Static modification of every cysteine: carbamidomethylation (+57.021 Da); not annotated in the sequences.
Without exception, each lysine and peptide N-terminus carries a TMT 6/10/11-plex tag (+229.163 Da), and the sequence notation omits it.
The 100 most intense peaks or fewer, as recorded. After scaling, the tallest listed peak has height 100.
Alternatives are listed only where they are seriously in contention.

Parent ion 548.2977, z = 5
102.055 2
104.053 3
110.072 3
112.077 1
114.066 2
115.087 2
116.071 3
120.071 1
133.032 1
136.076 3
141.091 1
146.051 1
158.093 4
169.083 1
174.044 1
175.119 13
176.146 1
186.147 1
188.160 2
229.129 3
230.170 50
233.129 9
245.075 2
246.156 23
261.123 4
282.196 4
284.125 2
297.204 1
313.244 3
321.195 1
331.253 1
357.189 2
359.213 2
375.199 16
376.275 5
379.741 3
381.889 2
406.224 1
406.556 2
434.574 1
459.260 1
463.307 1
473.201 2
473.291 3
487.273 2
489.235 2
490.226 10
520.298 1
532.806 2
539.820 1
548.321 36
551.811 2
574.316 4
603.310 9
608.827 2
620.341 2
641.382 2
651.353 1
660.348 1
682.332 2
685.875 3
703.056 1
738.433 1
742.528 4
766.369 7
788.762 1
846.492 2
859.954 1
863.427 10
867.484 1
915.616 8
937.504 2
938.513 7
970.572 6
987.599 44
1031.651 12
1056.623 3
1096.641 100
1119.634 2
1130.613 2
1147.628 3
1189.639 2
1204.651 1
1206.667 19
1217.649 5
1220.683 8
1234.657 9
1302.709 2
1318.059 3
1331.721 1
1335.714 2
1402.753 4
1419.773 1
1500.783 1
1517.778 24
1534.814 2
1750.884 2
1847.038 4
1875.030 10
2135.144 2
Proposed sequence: KREDCSPADKPYIDEAR, probability 99%
Chemical formula: C109[13C]12H196N29[15N]3O37S
Calculated monoisotopic mass: 2736.4473 Da
Intensity explained: 55%
Cleavages seen: 13 of 16
Source protein: Carboxymethylenebutenolidase homolog (CMBL, Q96DG6)
Protein positions: 218-234
Organism: Homo sapiens
Peak assignments: 175.119 y(1), 246.156 y(2), 375.199 y(3), 490.226 y(4), 603.310 y(5), 766.369 y(6), 863.427 y(7), 1220.683 y(8), 1335.714 y(9), 987.599 b(4), 1147.628 b(5), 574.316 b(5)++, 1234.657 b(6), 1331.721 b(7), 1402.753 b(8), 1517.778 b(9), 1875.030 b(10), 2135.144 b(12), 158.093 y(1)-NH3, 229.129 y(2)-NH3, 357.189 y(3)-H2O, 473.201 y(4)-NH3, 970.572 b(4)-NH3, 1130.613 b(5)-NH3, 608.827 b(6)-H2O++, 1119.634 a(5), 1206.667 a(6), 1847.038 a(10), 233.129 internal PY-CO, 245.075 internal ED, 261.123 internal PY, 284.125 internal PAD, 473.291 internal DK, 489.235 internal PYID, 641.382 internal PADK, 738.433 internal PADKP, 102.055 immonium E, 136.076 immonium Y, 230.170 tag ion

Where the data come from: Species: Homo sapiens. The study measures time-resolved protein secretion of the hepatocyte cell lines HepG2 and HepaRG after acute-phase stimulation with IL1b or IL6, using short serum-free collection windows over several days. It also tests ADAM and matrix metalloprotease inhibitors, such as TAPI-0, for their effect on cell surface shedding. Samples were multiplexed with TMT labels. Experimental condition: material: secretome (cell culture supernatant). The protease here was trypsin. Data were collected on Q Exactive.